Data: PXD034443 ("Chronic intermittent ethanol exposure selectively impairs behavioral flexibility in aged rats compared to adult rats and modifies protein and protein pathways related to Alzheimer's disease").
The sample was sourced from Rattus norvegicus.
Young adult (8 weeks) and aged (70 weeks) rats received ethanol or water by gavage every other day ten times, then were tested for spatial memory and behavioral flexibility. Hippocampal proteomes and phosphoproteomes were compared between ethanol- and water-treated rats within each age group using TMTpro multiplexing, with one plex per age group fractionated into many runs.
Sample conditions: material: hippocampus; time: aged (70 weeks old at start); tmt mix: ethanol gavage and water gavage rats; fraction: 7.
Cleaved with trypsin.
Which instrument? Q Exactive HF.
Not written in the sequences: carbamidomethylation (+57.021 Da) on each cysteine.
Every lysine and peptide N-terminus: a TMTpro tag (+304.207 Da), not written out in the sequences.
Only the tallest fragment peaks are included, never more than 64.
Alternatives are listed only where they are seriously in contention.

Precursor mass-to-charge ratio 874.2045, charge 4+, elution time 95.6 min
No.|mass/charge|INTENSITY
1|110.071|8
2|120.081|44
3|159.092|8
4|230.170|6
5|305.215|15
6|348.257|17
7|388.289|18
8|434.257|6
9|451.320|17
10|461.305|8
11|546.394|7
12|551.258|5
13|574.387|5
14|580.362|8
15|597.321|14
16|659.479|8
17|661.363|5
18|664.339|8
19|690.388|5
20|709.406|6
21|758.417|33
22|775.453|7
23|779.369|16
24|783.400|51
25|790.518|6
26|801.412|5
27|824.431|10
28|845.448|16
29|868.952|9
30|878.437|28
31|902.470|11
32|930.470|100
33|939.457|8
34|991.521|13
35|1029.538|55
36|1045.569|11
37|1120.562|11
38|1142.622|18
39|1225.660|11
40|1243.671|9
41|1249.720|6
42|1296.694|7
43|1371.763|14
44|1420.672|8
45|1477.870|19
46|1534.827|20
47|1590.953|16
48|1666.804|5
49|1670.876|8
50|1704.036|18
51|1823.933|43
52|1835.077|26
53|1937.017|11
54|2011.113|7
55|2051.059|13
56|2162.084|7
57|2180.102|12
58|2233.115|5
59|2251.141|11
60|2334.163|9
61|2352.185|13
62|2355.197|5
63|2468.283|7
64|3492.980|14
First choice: EYWFVLTAENLSW[Oxidation]YKDDEEK
Match confidence: good
Elemental formula: C144[13C]21H240N28[15N]6O48
Calculated monoisotopic mass: 3492.7911 Da
Precursor error: -0.6 ppm
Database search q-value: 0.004
Species: Rattus norvegicus
Precursor neutral mass: 3492.789 Da
Order not shown by the fragments: none
Fragment annotation:
451.320 → y1
580.362 → y2
709.406 → y3
824.431 → y4
939.457 → y5
1371.763 → y6
1534.827 → y7
868.952 → y8(2+)
1823.933 → y9
1937.017 → y10
2051.059 → y11
2180.102 → y12
2251.141 → y13
2352.185 → y14
434.257 → b1
597.321 → b2
783.400 → b3
930.470 → b4
1029.538 → b5
1142.622 → b6
1243.671 → b7
1670.876 → b11
2162.084 → y12-H2O
2233.115 → y13-H2O
2334.163 → y14-H2O
1225.660 → b7-H2O
1296.694 → b8-H2O
902.470 → a4
120.081 → immonium F
159.092 → immonium W
305.215 → cleaved tag